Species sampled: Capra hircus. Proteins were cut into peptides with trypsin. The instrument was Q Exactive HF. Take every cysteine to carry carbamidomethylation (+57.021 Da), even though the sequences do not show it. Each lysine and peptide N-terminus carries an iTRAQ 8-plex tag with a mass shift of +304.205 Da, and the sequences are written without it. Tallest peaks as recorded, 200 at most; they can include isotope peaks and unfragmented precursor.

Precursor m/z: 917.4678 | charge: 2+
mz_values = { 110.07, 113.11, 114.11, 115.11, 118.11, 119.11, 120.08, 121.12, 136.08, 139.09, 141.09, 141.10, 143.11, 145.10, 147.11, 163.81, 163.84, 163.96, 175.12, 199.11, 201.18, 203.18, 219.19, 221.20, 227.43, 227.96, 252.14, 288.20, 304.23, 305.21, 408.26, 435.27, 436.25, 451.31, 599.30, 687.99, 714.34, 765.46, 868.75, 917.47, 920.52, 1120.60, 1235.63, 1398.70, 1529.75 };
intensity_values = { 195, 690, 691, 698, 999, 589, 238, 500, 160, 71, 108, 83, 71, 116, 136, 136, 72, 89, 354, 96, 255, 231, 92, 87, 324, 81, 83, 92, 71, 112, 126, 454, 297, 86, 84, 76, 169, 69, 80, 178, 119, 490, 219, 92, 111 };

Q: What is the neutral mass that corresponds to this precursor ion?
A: Using (m/z − 1.00728) × 2, the mass is 1832.921 Da.

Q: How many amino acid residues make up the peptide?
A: 13 amino acid residues.

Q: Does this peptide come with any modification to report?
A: Yes, it is modified: deamidation on N3.

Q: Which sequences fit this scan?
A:
1. MYN[Deamidated]AELASVDFLR	99%

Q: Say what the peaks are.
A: 113.11 (reporter ion), 114.11 (reporter ion), 115.11 (reporter ion), 118.11 (reporter ion), 119.11 (reporter ion), 121.12 (reporter ion), 136.08 (immonium Y), 175.12 (y1), 288.20 (y2), 408.26 (a1), 435.27 (y3), 436.25 (b1), 714.34 (b3), 917.47 (p^2), 920.52 (y8), 1120.60 (y10), 1235.63 (y11), 1398.70 (y12)

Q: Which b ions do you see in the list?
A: b1 and b3.

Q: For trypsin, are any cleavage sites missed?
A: No missed sites.

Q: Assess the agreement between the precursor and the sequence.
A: We calculate m/z 917.4715, so the error is -4.1 ppm.

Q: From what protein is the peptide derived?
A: Serpin family B member 1 (SERPINB1, A0A452F548), residues 123 to 135 (not unique: other genes encoding it, 1).